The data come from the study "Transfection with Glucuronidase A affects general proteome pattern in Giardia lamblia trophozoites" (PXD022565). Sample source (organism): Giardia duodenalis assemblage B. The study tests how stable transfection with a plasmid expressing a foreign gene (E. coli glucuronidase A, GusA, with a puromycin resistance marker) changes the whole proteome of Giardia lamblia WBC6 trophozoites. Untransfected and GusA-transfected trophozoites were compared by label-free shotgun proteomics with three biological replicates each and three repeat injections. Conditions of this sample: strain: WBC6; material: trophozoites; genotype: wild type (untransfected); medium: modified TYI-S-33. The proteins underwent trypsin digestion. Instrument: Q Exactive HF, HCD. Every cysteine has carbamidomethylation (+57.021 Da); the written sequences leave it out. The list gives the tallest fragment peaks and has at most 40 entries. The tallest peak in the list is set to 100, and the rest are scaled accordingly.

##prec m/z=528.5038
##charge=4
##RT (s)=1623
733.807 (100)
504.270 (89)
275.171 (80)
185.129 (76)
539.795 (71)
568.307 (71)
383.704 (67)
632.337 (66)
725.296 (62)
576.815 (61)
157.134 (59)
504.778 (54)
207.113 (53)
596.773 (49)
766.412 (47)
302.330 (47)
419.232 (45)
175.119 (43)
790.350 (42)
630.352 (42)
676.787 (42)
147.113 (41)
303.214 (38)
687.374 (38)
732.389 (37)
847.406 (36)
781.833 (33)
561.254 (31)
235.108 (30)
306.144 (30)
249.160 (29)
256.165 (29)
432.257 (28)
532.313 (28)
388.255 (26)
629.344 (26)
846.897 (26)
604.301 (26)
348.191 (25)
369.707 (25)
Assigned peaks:
* 175.119 = y_1 +R
* 303.214 = y_2 +K
* 432.257 = y_3 +E
* 604.301 = y_5 +GD
* 561.254 = y_9++
* 596.773 = y_10++ +A
* 676.787 = y_11++ +C
* 733.807 = y_12++ +N
* 790.350 = y_13++ +I
* 846.897 = y_14++ +L
* 185.129 = b_2 +LA
* 256.165 = b_3 +A
* 419.232 = b_4 +Y
* 532.313 = b_5 +L
* 725.296 = y_12-NH3++
* 781.833 = y_13-NH3++
* 157.134 = a_2
* 207.113 = AY-CO internal
* 235.108 = AY internal
* 306.144 = AAY internal
* 348.191 = AYL internal
* 847.406 = y_14++ 13C
Peptide candidates:
1. LAAYLINCACNDKGDEKR | 99%
Mods: only the fixed ones; Molecular formula: C87H143N27O30S2; Monoisotopic mass: 2109.9936 Da; Error: -3.5 ppm; Share of listed intensity explained: 50%; Cleavages seen: 12 of 17; Residues whose order the peaks leave open: L1-A2, C10-K13, G14-D15